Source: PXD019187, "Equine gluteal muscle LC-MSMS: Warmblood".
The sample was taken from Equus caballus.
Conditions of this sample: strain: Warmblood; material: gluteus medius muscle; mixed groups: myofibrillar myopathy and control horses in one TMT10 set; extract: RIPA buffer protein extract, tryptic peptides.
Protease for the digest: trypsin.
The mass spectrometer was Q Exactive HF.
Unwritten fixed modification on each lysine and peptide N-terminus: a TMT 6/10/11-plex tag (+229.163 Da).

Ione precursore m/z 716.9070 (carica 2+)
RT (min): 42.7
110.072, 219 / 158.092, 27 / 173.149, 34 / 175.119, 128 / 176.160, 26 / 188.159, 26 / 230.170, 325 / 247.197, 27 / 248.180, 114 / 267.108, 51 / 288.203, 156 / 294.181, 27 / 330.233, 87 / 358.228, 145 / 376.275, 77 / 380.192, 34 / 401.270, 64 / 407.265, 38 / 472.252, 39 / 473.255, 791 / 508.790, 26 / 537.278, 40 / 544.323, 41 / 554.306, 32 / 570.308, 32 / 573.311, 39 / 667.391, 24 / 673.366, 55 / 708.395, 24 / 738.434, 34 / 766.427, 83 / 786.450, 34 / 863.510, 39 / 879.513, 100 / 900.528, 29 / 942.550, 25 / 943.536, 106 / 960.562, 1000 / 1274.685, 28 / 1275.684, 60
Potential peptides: {"QDPPVIHELR": "99%"}
Calculated monoisotopic mass: 1431.8037 Da | Precursor mass error: -3.0 ppm | Matched intensity: 87% | Bond coverage: 8 of 9 | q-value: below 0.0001 | Neutral mass: 1431.799 Da | Order not shown by the fragments: P4-V5
Labelled peaks: [(175.119, "y1"), (288.203, "y2"), (554.306, "y4"), (667.391, "y5"), (863.510, "y7"), (960.562, "y8"), (358.228, "b1"), (473.255, "b2"), (570.308, "b3"), (766.427, "b5"), (879.513, "b6"), (508.790, "b7++"), (573.311, "b8++"), (158.092, "y1-NH3"), (537.278, "y4-NH3"), (942.550, "y8-H2O"), (943.536, "y8-NH3"), (330.233, "a1"), (738.434, "a5"), (708.395, "precursor-NH3++"), (267.108, "HE internal"), (294.181, "PPV internal"), (380.192, "IHE internal"), (407.265, "PPVI internal"), (544.323, "PPVIH internal"), (673.366, "PPVIHE internal"), (110.072, "imm. H"), (230.170, "whole tag")]